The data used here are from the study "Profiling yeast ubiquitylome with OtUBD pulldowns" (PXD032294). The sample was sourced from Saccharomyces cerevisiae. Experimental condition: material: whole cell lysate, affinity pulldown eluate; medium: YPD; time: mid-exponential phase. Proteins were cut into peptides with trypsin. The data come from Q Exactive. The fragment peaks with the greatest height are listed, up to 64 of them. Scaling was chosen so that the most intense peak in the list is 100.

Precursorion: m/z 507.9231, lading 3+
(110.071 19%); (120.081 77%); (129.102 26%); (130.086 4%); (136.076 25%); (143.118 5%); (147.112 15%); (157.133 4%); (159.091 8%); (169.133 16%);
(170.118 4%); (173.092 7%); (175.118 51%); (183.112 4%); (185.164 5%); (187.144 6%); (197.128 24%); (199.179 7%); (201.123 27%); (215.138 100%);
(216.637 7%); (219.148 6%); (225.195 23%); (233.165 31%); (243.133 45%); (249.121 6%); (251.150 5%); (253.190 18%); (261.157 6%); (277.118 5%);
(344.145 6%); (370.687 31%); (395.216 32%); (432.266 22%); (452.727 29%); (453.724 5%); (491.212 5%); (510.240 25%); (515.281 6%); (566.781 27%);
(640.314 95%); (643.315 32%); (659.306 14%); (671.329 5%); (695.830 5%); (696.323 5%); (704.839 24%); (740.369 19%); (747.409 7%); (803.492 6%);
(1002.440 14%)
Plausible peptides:
- LEFIDDIEDTRR	very high
Mass error: +0.3 ppm
Cleavages seen: 8 of 11
From protein: Serine/threonine-protein kinase KIN2 (KIN2, P13186)
Protein positions: 411-422
Neutral mass: 1520.747 Da
Order taken from the database: I7-D9, T10-R11
Peaks accounted for:
(110.071 19%) (?); (120.081 77%) (F immonium); (129.102 26%) (?); (130.086 4%) (?); (136.076 25%) (?); (143.118 5%) (?); (147.112 15%) (?); (157.133 4%) (?); (159.091 8%) (?); (169.133 16%) (?);
(170.118 4%) (?); (173.092 7%) (?); (175.118 51%) (y1); (183.112 4%) (?); (185.164 5%) (?); (187.144 6%) (?); (197.128 24%) (?); (199.179 7%) (?); (201.123 27%) (?); (215.138 100%) (a2);
(216.637 7%) (y3(2+)); (219.148 6%) (?); (225.195 23%) (?); (233.165 31%) (internal FI-CO); (243.133 45%) (b2); (249.121 6%) (internal EF-CO); (251.150 5%) (?); (253.190 18%) (?); (261.157 6%) (internal FI); (277.118 5%) (internal EF);
(344.145 6%) (internal IDD); (370.687 31%) (?); (395.216 32%) (y6(2+)); (432.266 22%) (y3); (452.727 29%) (y7(2+)); (453.724 5%) (?); (491.212 5%) (internal FIDD); (510.240 25%) (y8(2+)); (515.281 6%) (?); (566.781 27%) (y9(2+));
(640.314 95%) (y10(2+)); (643.315 32%) (?); (659.306 14%) (y5-NH3); (671.329 5%) (?); (695.830 5%) (y11-H2O(2+)); (696.323 5%) (y11-NH3(2+)); (704.839 24%) (y11(2+)); (740.369 19%) (?); (747.409 7%) (?); (803.492 6%) (?);
(1002.440 14%) (y8-NH3)